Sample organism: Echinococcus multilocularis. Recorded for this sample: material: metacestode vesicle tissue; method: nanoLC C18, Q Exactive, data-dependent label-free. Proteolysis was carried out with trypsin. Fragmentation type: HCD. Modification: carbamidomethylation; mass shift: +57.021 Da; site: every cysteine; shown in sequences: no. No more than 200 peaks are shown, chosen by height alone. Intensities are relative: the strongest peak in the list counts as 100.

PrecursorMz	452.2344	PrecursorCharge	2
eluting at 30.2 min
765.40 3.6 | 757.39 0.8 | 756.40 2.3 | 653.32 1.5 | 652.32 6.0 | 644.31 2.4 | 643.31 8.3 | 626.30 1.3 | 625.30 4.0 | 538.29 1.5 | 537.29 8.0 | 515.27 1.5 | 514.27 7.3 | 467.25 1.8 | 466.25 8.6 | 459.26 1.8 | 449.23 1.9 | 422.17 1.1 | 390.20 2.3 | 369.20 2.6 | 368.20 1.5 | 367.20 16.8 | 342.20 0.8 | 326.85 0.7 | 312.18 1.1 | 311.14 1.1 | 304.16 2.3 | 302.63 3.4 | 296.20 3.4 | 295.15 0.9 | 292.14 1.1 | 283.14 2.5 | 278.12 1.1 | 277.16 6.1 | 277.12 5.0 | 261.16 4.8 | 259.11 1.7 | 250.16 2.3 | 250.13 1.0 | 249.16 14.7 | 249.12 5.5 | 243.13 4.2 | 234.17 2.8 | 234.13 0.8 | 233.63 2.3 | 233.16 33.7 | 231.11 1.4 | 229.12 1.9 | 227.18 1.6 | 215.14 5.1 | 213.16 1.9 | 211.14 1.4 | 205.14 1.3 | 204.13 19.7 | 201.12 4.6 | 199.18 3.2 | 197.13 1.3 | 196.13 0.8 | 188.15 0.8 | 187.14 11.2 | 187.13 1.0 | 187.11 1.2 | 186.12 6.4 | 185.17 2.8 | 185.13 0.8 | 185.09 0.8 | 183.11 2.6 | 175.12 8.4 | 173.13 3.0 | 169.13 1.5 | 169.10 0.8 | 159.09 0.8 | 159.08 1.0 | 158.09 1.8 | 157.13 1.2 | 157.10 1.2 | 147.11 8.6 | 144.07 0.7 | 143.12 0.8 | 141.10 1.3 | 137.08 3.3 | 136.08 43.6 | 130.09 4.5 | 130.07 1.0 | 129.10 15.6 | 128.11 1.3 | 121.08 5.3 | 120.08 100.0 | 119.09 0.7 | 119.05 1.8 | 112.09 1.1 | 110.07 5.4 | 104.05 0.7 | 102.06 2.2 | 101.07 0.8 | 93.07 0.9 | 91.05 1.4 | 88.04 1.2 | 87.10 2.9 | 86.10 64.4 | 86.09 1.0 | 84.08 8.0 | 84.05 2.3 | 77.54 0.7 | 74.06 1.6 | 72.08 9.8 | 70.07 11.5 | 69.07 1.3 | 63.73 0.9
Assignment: FLEFYGK (confidence 99%)
Modified residues: none | Molecular formula: C46H62N8O11 | Theoretical neutral mass: 902.4538 Da | Precursor mass error: +0.5 ppm | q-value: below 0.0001 | Protein's organism: Echinococcus multilocularis | Order not fixed by the main ion series: none
Matched peaks: 84.05 (E-H2O immonium), 84.08 (K-NH3 immonium), 86.10 (L/I immonium), 87.10 (L/I immonium isotope), 102.06 (E immonium), 120.08 (F immonium), 121.08 (F immonium isotope), 129.10 (y1-H2O), 130.09 (y1-NH3), 136.08 (Y immonium), 137.08 (Y immonium isotope), 147.11 (y1), 186.12 (y2-H2O), 187.11 (y2-NH3), 187.13 (y2-H2O isotope), 204.13 (y2), 205.14 (y2 isotope), 215.14 (internal LE-CO), 233.16 (a2), 234.17 (a2 isotope), 243.13 (internal LE), 249.12 (y4-NH3++), 259.11 (internal EF-H2O), 261.16 (b2), 277.12 (internal EF), 278.12 (internal EF isotope), 283.14 (internal FY-CO), 311.14 (internal FY), 367.20 (y3), 368.20 (y3 isotope), 390.20 (b3), 514.27 (y4), 515.27 (y4 isotope), 625.30 (y5-H2O), 626.30 (y5-H2O isotope), 643.31 (y5), 644.31 (y5 isotope), 756.40 (y6)
Probable second peptide in the scan: YLVTIIDAPGHR/3 at m/z 452.25, with 175.12 (y1), 277.16 (b2), 312.18 (y2), 369.20 (y3), 466.25 (y4), 537.29 (y5), 652.32 (y6), 765.40 (y7)